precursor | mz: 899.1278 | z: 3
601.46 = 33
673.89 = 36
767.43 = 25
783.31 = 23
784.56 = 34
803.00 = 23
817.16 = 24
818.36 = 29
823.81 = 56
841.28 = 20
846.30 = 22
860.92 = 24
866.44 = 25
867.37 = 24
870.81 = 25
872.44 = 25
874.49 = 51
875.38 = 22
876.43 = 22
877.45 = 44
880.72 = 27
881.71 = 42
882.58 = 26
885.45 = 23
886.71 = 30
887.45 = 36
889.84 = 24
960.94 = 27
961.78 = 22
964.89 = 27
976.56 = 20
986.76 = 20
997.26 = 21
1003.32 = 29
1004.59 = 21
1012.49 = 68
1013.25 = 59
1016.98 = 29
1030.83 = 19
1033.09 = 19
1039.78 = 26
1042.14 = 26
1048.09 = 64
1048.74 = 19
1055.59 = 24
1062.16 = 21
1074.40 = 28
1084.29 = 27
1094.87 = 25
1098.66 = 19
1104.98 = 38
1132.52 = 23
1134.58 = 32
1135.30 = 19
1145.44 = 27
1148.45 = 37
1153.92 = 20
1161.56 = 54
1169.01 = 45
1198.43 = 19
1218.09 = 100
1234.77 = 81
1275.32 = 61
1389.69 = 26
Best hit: KLFVQLAGDDMEVSATELM(ox)NILNK
Certainty: 85%
Modified residues: oxidation on M19
Chemical formula: C117H195N29O39S2
Monoisotopic mass: 2694.3608 Da
Mass error: +0.3 ppm
Matched intensity: 20%
Bond coverage: 7 of 23
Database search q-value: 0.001
Source protein: Calpain small subunit 1 (Capns1, O88456)
Species: Mus musculus
Order taken from the database: K1-F3, V4-S14, T16-M19, N20-I21
Assignments:
601.46: y5
767.43: b14²⁺
803.00: b15²⁺
1048.09: b19²⁺
1104.98: b20²⁺ or y20²⁺
1153.92: y21²⁺
1161.56: b21²⁺
1218.09: b22²⁺
1275.32: b23²⁺

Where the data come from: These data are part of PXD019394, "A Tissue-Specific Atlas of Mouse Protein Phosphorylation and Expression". The analysed material came from Mus musculus. Conditions of this sample: run type: fraction series; material: brain; extract: whole proteome, in-gel tryptic digest; fraction: 10. The proteins underwent trypsin digestion. Instrument = LTQ Orbitrap; fragmentation = CID. Fragment tolerance: 0.5 m/z.